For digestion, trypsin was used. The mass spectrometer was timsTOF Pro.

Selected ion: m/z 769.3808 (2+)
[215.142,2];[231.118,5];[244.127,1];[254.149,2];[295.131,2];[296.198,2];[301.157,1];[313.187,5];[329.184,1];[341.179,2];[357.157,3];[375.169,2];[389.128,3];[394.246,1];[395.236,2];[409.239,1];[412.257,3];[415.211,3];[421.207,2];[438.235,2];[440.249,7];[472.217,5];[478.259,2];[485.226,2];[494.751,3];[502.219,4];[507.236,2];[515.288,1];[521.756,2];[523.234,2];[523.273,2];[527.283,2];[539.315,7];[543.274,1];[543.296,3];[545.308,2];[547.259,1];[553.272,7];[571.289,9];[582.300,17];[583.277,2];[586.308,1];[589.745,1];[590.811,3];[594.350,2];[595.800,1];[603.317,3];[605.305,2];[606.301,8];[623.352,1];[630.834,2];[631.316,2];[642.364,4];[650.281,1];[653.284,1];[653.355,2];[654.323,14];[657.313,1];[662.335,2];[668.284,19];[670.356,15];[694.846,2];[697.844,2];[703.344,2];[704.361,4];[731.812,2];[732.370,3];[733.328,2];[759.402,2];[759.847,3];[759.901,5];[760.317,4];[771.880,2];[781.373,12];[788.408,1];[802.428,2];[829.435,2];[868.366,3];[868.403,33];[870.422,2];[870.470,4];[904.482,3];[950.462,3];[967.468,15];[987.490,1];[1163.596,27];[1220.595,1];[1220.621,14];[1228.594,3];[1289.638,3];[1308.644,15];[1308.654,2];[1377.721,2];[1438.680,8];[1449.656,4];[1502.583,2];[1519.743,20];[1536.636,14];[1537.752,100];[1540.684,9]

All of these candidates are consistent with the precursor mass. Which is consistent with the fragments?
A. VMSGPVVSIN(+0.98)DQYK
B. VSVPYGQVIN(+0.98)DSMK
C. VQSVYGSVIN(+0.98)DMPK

A = VMSGPVVSIN(+0.98)DQYK.

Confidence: 95%
Fragment assignments:
231.118: b(2)
254.149: internal GPV
296.198: internal PVV
341.179: internal SGPV
357.157: b(4)-H2O
375.169: b(4)
421.207: y(3)-NH3
438.235: y(3)
472.217: b(5)
543.296: a(6)
553.272: y(4)
571.289: b(6)
582.300: y(10)²⁺
642.364: a(7)
650.281: y(5)-H2O
654.323: y(12)²⁺
668.284: y(5)
670.356: b(7)
781.373: y(6)
868.403: y(7)
870.470: b(9)
950.462: y(8)-NH3
967.468: y(8)
1163.596: y(10)
1220.621: y(11)
1228.594: b(12)
1289.638: y(12)-H2O
1438.680: y(13)
1537.752: parent